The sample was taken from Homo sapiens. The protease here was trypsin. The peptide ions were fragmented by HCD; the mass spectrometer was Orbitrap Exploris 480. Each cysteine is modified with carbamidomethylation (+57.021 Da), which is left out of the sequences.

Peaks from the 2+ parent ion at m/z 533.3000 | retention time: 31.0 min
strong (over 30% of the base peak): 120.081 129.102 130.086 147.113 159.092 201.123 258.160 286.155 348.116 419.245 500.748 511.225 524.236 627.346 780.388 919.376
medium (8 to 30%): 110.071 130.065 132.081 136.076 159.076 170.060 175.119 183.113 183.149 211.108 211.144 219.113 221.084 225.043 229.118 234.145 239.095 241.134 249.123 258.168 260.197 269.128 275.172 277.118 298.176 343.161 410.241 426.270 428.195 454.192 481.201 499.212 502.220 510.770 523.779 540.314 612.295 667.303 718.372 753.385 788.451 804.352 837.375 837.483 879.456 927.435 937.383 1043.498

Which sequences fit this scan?
DIPLSPPAQK, probability 98%

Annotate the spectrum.
129.102 y1-H2O; 130.086 y1-NH3; 147.113 y1; 201.123 a2; 211.108 b2-H2O; 229.118 b2; 275.172 y2; 298.176 a3; 410.241 y8-H2O^2; 419.245 y8^2; 540.314 y5; 627.346 y6; 837.483 y8

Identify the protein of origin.
Rho GTPase-activating protein 25 (ARHGAP25, P42331), residues 358 to 367.

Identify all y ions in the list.
y1, y2, y5, y6 and y8.